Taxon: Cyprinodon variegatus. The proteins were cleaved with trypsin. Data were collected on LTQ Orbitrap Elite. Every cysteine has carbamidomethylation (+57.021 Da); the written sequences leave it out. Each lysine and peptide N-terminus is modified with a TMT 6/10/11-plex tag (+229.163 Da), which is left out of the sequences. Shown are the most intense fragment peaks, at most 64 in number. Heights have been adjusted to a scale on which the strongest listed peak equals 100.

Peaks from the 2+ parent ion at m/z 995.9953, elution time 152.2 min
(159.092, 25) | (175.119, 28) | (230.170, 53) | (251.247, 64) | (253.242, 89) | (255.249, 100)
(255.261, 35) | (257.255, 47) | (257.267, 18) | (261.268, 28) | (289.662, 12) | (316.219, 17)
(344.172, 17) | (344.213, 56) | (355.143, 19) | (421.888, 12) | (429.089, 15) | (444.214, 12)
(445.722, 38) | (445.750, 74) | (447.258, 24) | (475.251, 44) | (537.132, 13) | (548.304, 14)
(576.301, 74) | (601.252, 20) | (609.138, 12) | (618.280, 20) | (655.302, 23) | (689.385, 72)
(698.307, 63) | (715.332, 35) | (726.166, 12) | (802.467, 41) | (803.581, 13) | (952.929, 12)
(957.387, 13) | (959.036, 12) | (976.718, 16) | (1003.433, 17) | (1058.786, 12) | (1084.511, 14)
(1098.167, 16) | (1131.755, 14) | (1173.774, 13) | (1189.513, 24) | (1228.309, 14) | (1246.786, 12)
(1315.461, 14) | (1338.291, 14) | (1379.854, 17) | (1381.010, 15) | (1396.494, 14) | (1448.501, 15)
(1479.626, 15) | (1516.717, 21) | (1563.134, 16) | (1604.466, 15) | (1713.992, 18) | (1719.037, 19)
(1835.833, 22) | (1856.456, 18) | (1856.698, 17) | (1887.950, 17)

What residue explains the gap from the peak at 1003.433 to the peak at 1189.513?
The residue matching the gap of 186.080 is tryptophan (W), residue mass 186.079.

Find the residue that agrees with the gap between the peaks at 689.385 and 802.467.
Gap 113.082: leucine or isoleucine (L/I), residue mass 113.084.

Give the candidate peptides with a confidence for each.
NMTLLWGSGSPPCWR
Certainty: almost certain

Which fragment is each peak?
b3: 576.301
b4: 689.385
y5-17: 698.307
b1: 344.213
intact tag: 230.170
b2: 475.251
b5: 802.467
y5: 715.332
y1: 175.119
immonium W: 159.092
a2: 447.258
y10: 1189.513
y13: 1516.717
y4-17: 601.252
y4: 618.280
internal PPC: 355.143
y2-17: 344.172
y9: 1003.433
a1: 316.219
a3: 548.304

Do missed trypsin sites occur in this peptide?
No.

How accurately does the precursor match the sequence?
+0.2 ppm, based on a calculated m/z of 995.9951.

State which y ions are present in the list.
y1, y4, y5, y9, y10 and y13.

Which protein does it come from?
Glutathione S-transferase rho (A0A3Q2D2X7), residues 4 to 18.